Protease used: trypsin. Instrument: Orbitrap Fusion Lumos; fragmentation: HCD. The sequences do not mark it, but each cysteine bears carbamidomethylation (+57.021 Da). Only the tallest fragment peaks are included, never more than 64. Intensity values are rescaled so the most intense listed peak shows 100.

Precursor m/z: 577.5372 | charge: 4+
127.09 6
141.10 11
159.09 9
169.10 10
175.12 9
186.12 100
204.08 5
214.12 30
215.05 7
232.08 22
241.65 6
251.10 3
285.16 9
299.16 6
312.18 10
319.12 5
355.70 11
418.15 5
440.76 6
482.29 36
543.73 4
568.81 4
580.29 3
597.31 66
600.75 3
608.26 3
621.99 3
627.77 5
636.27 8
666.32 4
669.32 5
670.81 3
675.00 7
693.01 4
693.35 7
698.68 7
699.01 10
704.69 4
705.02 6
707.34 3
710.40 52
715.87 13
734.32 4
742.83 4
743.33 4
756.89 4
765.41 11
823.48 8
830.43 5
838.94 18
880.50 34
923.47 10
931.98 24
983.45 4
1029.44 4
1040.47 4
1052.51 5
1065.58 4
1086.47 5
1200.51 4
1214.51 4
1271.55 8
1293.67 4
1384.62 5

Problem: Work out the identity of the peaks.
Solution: y1 at 175.12, y2 at 312.18, y4 at 482.29, y4^2 at 241.65, y5 at 597.31, y5^2 at 299.16, y6 at 710.40, y6^2 at 355.70, y7 at 823.48, y8 at 880.50, y8^2 at 440.76, y10 at 1065.58, y12 at 1293.67, y13^2 at 715.87, y14^2 at 765.41, y15^2 at 838.94, y16^2 at 931.98, y17^3 at 675.00, y18^3 at 698.68, b2 at 214.12, b3 at 285.16, b13^2 at 742.83, y5-NH3 at 580.29, y14-NH3^2 at 756.89, y15-NH3^2 at 830.43, y16-NH3^2 at 923.47, b13-NH3^2 at 734.32, a2 at 186.12, AC-CO internal at 204.08, AC internal at 232.08, ACW internal at 418.15, W immonium at 159.09, y18^3 M+1 at 699.01, b13^2 M+1 at 743.33

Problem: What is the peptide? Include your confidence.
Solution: NVACWFVHNNGQGLIDGIHR (prob. 0.99)

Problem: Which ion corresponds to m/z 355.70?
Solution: Peak at m/z 355.70, assigned y6^2: the last 6 residues (IDGIHR), charge 2+.

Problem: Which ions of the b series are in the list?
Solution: b2, b3 and b13.

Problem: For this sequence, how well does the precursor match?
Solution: The error is +3.0 ppm, given a calculated m/z of 577.5355.

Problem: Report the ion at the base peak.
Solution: Peak m/z 186.12 -> a2: the first 2 residues (NV), charge 1+, minus CO.